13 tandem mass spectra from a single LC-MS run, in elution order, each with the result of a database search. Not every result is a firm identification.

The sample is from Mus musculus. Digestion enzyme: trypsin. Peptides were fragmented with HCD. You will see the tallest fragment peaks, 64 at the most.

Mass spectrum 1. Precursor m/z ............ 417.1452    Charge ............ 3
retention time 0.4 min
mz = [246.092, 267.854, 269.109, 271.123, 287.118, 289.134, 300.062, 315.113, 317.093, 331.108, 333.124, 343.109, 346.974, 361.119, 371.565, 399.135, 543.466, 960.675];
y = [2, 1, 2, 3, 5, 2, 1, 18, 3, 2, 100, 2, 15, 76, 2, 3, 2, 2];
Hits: unidentified

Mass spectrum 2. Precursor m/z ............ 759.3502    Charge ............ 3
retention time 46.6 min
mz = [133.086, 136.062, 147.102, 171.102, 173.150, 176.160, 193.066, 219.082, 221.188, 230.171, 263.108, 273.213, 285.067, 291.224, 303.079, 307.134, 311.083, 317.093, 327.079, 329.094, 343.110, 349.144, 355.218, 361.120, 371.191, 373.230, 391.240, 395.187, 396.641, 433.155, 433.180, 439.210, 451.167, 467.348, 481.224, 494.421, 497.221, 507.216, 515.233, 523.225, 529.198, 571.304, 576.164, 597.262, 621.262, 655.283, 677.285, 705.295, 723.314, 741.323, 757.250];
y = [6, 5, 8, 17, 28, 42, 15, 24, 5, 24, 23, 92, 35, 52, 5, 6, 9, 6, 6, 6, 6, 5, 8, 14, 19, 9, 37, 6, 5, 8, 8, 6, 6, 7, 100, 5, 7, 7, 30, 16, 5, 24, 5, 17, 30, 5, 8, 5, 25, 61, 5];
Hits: no peptide assigned

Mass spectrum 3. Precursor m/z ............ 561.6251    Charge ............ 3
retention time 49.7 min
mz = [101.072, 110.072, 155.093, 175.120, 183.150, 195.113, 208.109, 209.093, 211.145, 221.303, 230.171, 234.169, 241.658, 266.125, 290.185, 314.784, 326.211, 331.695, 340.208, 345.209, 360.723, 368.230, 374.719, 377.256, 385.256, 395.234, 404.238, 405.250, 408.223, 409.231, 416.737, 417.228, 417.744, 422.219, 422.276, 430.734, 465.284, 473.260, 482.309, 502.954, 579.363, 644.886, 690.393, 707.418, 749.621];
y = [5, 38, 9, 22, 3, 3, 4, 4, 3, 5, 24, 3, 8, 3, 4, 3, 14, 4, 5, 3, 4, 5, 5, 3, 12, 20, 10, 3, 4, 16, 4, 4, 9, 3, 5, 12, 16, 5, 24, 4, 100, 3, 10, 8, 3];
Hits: none found

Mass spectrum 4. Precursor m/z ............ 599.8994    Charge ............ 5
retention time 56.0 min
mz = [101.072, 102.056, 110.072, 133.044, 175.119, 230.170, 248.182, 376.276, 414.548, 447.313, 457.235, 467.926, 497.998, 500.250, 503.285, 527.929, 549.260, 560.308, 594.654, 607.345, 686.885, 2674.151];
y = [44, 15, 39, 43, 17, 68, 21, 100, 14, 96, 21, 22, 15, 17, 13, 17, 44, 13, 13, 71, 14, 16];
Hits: unknown

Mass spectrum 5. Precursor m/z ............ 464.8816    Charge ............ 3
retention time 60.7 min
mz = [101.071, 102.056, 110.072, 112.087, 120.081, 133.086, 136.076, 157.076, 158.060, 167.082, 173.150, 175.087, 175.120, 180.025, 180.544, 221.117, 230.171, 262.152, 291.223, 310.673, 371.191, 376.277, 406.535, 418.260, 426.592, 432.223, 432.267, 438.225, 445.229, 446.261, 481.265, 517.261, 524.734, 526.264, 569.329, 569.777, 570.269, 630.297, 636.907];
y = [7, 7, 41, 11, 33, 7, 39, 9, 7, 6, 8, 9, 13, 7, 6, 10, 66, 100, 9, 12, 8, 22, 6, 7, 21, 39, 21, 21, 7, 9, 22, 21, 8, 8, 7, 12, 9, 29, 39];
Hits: not identified

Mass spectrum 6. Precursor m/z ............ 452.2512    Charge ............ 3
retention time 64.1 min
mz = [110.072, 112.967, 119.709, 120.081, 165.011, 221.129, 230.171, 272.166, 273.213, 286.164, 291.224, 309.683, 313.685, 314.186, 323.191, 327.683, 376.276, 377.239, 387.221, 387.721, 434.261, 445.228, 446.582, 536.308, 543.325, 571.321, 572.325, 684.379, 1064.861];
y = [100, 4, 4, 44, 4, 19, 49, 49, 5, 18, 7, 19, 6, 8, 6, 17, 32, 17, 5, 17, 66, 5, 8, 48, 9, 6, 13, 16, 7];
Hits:
1. (+229.16)-FGHTFC(+57.02)K(+229.16) [0.60]
Marked peaks:
110.072,Imm-H
120.081,Imm-F
230.171,tag ion
286.164,b_3++
327.683,b_4-H2O++
376.276,y_1
377.239,b_1
434.261,b_2
536.308,y_2
543.325,a_3
571.321,b_3

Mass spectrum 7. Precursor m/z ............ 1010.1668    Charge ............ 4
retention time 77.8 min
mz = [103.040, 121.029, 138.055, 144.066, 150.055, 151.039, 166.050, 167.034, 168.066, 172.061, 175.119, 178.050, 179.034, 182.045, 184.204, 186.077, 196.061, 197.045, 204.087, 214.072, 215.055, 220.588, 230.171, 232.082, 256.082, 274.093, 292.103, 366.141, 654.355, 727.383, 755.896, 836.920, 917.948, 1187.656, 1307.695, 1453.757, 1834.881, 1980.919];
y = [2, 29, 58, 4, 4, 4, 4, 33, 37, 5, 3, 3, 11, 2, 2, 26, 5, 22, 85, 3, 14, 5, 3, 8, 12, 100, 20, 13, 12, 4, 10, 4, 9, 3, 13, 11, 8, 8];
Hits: not identified

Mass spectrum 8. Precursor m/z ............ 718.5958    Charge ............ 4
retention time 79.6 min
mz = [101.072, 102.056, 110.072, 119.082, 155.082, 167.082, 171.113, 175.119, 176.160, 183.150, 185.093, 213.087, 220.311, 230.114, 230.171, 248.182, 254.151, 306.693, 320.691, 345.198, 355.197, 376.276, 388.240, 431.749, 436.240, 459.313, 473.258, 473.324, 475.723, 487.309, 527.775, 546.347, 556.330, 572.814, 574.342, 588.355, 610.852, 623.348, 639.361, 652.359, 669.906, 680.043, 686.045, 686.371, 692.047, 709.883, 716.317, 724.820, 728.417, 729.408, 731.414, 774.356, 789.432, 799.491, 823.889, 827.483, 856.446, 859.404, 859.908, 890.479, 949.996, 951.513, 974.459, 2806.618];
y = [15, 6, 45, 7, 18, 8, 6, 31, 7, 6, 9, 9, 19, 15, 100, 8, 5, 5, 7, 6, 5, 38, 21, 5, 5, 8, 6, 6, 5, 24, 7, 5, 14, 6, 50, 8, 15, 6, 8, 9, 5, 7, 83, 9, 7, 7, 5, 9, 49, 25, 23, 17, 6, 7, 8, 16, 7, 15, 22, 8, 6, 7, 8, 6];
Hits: no reliable match

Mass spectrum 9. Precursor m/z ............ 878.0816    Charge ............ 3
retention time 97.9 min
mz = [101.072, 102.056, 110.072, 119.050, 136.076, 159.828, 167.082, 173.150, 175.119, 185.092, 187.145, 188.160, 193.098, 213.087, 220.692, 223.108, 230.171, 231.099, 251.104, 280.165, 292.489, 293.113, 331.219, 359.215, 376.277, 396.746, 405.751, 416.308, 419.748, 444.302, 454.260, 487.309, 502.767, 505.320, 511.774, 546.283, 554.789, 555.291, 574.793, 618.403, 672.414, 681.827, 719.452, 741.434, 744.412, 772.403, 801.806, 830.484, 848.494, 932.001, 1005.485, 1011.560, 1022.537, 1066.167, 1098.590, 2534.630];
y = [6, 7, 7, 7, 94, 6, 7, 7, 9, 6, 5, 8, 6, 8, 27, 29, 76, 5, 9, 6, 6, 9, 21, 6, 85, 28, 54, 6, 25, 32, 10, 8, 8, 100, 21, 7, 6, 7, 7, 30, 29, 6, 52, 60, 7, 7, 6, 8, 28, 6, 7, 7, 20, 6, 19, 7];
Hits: no reliable match

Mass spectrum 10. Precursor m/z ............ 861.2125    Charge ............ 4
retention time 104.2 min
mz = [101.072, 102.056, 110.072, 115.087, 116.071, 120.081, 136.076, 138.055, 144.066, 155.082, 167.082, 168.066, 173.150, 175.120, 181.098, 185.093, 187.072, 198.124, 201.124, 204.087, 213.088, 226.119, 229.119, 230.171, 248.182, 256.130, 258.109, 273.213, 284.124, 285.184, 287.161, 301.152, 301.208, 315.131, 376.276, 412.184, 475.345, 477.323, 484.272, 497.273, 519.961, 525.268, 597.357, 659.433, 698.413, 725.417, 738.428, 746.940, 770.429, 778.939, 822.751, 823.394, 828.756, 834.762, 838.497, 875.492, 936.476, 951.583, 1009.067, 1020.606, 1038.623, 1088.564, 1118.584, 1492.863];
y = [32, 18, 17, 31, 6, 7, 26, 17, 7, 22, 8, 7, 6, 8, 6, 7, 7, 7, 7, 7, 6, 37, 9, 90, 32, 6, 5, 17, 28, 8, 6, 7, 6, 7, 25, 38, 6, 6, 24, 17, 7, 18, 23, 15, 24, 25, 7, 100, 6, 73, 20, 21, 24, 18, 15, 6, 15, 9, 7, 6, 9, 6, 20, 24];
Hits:
1. (+229.16)-ANS(+79.97)LQLLSPQPGEQLPPEM(+15.99)TVARPSVK(+229.16) [0.90]
Marked peaks:
101.072,Imm-Q
102.056,Imm-E
230.171,tag ion
273.213,a_1
284.124,PGE internal
301.208,b_1
315.131,GEQ internal
376.276,y_1
412.184,QPGE internal
475.345,y_2
484.272,b_3-H3PO4
525.268,PGEQL internal
597.357,b_4-H3PO4
659.433,y_4
725.417,b_5-H3PO4
746.940,y_12-CH4SO++
770.429,y_12-NH3++
778.939,y_12++
823.394,b_5
838.497,b_6-H3PO4
936.476,b_6
951.583,b_7-H3PO4
1038.623,b_8-H3PO4
1118.584,b_8-H2O
1492.863,y_12-CH4SO

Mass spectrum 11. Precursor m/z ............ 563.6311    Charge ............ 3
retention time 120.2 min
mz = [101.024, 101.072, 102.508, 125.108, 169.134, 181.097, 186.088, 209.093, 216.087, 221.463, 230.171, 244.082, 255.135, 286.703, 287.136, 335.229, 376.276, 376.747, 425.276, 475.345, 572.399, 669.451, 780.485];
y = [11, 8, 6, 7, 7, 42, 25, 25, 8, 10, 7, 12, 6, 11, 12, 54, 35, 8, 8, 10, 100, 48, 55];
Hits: not identified

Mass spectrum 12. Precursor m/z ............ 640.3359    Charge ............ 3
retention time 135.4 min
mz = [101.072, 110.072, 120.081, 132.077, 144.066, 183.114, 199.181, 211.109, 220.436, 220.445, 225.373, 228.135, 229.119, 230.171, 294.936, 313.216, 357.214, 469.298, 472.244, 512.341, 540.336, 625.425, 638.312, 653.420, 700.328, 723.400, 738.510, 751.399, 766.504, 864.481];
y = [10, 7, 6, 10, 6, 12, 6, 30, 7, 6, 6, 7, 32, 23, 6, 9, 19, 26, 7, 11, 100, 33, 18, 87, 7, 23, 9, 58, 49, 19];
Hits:
1. (+229.16)-SYMNRSSLLYHYR [0.70]
Marked peaks:
110.072,Imm-H
230.171,tag ion
638.312,y_4
751.399,y_5
864.481,y_6

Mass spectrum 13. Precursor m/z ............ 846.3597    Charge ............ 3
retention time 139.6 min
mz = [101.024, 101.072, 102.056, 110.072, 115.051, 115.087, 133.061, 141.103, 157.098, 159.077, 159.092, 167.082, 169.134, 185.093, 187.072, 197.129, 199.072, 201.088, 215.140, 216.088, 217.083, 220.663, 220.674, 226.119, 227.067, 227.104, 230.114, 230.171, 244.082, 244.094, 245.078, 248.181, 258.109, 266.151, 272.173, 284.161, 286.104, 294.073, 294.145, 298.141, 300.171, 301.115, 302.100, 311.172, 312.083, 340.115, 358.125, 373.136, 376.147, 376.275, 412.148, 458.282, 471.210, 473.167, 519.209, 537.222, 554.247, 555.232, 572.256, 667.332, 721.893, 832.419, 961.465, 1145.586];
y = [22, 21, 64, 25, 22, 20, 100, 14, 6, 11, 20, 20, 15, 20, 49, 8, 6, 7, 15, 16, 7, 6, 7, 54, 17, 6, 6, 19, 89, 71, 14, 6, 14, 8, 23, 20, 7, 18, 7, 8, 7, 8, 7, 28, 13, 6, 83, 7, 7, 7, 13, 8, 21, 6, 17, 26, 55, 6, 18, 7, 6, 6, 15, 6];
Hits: unassigned